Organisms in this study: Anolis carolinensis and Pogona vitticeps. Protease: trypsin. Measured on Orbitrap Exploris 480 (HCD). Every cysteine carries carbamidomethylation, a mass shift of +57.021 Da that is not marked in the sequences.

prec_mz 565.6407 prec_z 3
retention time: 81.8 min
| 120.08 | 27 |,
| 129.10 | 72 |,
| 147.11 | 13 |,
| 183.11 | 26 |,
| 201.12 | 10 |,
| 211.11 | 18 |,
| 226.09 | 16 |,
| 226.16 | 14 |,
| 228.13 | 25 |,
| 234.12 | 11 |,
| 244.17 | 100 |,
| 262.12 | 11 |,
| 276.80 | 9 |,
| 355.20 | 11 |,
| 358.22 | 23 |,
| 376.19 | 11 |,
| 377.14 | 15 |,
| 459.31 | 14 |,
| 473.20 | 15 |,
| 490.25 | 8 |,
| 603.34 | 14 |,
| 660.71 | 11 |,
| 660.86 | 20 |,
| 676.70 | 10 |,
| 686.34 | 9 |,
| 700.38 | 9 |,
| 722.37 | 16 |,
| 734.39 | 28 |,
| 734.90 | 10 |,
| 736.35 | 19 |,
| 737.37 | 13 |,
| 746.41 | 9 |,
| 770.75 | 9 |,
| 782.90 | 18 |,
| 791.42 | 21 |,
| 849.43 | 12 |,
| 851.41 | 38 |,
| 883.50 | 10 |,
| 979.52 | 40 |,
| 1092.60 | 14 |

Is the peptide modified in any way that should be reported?
No reportable modification.

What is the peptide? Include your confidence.
LNFDLIKETTFEPK
Confidence in the match: 0.99

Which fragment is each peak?
* 120.08 = imm. F
* 129.10 = y1-H2O
* 147.11 = y1
* 211.11 = b2-NH3
* 226.16 = y2-H2O
* 228.13 = b2
* 234.12 = internal-NF-CO
* 244.17 = y2
* 262.12 = internal-NF
* 355.20 = y3-H2O
* 376.19 = internal-FDL
* 377.14 = internal-NFD
* 473.20 = b4-NH3
* 490.25 = y8^2
* 603.34 = y10^2
* 660.86 = y11^2
* 722.37 = y6
* 734.39 = y12^2
* 782.90 = y13-NH3^2
* 791.42 = y13^2
* 851.41 = y7
* 979.52 = y8
* 1092.60 = y9

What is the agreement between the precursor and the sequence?
Calculation gives m/z 565.6382, hence an error of +4.5 ppm.

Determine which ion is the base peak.
At m/z 244.17: y2, corresponding to the last 2 residues (PK), charge 1+.

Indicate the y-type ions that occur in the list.
y1, y2, y6, y7, y8, y9, y10, y11, y12 and y13.

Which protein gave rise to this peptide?
Myosin-binding protein C, slow-type (MYBPC1, A0A803SP25, Anolis carolinensis), residues 697 to 710 (not unique: other genes encoding it, 1).